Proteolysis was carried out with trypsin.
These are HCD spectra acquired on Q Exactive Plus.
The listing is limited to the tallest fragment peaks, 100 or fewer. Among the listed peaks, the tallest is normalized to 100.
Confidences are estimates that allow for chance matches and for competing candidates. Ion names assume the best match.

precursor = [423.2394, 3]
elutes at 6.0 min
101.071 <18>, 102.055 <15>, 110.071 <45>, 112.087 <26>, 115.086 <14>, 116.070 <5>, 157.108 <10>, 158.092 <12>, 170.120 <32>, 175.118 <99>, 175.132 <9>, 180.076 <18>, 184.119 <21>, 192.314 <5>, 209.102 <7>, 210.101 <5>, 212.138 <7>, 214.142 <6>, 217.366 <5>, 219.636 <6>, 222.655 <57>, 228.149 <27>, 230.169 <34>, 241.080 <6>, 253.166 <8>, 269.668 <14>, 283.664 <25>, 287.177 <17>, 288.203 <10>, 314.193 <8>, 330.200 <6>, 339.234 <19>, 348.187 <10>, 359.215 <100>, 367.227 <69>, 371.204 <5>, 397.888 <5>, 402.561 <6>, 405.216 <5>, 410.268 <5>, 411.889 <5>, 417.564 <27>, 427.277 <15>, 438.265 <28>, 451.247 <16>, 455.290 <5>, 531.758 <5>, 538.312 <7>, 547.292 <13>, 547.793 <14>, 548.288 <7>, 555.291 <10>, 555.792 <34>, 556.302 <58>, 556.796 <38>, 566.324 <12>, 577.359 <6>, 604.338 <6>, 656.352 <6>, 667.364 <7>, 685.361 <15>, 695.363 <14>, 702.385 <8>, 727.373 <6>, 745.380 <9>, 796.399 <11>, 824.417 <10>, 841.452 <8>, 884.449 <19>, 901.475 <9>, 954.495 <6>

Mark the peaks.
ion	m/z
y1	175.118
y3++	222.655
y4++	287.177
y5	702.385
y7	901.475
y7++	451.247
b1	367.227
b1++	184.119
b2	438.265
b2++	219.636
b3	566.324
b3++	283.664
b4	695.363
b4++	348.187
b5	824.417
b7++	547.292
y1-H2O	157.108
y1-NH3	158.092
y2-NH3	314.193
y3-NH3	427.277
y3-NH3++	214.142
y5-NH3	685.361
y7-NH3	884.449
a1	339.234
a2	410.268
precursor-NH3+++	417.564
immonium Q	101.071
immonium E	102.055
immonium H	110.071
immonium R-NH3	112.087
tag ion	230.169
b7++ 13C	547.793

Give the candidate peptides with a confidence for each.
  (tmt)-HAQEELRR: high

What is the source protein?
Laminin, beta 2 (laminin S) (LAMB2, A0A8V0ZKB2), residues 1452 to 1459 (not unique: other genes encoding it, 2).